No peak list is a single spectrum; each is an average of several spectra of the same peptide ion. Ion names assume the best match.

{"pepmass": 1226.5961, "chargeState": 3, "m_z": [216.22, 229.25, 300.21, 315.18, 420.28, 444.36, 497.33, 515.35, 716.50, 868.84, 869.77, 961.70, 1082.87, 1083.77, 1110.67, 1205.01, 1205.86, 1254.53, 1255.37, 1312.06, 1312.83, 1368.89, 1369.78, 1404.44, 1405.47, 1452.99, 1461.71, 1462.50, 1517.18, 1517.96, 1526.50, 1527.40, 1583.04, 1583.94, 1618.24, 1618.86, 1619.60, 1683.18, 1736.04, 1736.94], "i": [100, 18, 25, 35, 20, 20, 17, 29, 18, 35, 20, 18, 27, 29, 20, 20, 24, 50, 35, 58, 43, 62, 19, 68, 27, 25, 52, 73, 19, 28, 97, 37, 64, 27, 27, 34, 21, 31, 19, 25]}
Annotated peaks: y4 420.28, y10 1110.67, y15 1736.04, y17 2+ 961.70, y19 2+ 1082.87, y21 2+ 1205.01, y22 2+ 1254.53, y23 2+ 1312.06, y29 2+ 1618.24, b2 216.22, b3 315.18, b4 444.36, b5 515.35, b5-H2O 497.33, y19-H2O 3+ or y19-NH3 3+ 716.50, y15 2+ or y23-H2O 3+ 868.84, y27-H2O 2+ or y27-NH3 2+ 1517.18, y15 isotope 1736.94
Candidate: SQVEALEDALDVEDLEADKRPEDLMLSFVSGEK - probable, 90%
Modified residues: none | Bonds covered: 12 of 32 | Protein match: Eukaryotic translation initiation factor 3 subunit A (TIF3A1, Q9XHR2) | Organism: Zea mays

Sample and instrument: The sample is from Zea mays. Fragmentation method: HCD. Fragment tolerance: 0.5 m/z.